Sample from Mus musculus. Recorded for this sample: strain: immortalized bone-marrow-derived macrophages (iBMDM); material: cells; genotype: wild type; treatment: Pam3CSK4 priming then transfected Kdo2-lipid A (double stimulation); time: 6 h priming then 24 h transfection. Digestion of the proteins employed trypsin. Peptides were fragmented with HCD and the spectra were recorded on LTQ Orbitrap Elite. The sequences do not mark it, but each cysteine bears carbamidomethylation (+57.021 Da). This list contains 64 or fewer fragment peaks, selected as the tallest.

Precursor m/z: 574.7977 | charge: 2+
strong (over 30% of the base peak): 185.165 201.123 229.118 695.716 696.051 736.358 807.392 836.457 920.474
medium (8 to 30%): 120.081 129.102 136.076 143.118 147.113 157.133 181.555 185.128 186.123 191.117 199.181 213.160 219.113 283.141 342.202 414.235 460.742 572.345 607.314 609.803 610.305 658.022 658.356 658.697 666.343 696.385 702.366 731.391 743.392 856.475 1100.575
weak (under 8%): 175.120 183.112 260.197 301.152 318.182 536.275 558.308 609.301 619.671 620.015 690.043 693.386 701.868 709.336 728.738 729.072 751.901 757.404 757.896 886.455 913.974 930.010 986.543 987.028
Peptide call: DLIAEAM(ox)EIK
ID confidence: 99%
Elemental formula: C49H85N11O18S; Precursor mass error: +1.2 ppm; Explained intensity: 40%; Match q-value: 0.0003; Organism: Mus musculus; Measured neutral mass: 1147.581 Da; Order not fixed by the main ion series: D1-L2, M7-E8
Labelled peaks: {"129.102": "y(1)-18", "147.113": "y(1)", "201.123": "a(2)", "229.118": "b(2)", "260.197": "y(2)", "342.202": "b(3)", "460.742": "y(8)(2+)", "536.275": "y(4)", "607.314": "y(5)", "736.358": "y(6)", "743.392": "y(7)-64", "807.392": "y(7)", "856.475": "y(8)-64", "920.474": "y(8)"}